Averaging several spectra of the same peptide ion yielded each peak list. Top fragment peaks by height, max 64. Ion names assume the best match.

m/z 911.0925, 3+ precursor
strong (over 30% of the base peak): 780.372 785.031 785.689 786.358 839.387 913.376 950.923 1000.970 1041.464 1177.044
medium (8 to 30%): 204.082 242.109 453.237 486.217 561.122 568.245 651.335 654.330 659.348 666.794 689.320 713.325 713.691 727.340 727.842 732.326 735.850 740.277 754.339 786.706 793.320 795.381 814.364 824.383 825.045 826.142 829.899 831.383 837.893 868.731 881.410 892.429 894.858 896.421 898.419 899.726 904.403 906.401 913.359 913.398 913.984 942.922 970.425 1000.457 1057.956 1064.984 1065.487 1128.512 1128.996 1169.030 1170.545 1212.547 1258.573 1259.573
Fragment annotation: 689.320 y6+, 913.398 y8+ +SH, 970.425 y9+ +G, 1041.464 y10+ +A, 950.923 y19++, 1000.457 y20++ +V, 1128.512 y22++ +QQ, 1177.044 y23++ +P, 785.031 y23+++, 1258.573 y24++ +Y, 839.387 y24+++, 732.326 b6+, 831.383 b7+ +V, 814.364 b7-NH3+, 453.237 PQQV internal, 1000.970 y20++ 13C, 1128.996 y22++ 13C
Peptide call: SQYPQQVEGTVDATSVAGSHPGMEQK
Reliability: 90%
Molecular formula: C114H179N33O43S
Share of listed intensity explained: 42%

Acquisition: Derived from Zea mays. Which fragmentation method? CID.